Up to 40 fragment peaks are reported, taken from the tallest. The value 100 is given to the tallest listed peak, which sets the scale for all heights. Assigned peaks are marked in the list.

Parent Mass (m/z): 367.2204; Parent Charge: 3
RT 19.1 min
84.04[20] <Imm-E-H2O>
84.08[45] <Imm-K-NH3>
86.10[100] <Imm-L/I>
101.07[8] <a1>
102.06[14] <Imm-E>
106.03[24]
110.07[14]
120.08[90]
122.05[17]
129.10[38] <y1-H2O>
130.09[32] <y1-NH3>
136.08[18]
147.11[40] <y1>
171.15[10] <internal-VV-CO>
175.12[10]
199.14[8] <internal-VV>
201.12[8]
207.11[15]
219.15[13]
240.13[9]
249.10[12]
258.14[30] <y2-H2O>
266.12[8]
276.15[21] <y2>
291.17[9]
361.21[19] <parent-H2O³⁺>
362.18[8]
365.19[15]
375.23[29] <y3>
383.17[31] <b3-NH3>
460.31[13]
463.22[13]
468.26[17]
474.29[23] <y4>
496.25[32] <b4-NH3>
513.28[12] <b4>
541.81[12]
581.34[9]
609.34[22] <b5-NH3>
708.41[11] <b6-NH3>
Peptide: QDRLIVVEK (prob. 99%)
Modified residues: none | Precursor error: -0.3 ppm | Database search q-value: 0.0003 | Precursor neutral mass: 1098.639 Da | Order taken from the database: Q1-L4

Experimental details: Experimental condition: method: data-dependent acquisition. Enzyme used for proteolysis: trypsin. Fragmentation by HCD.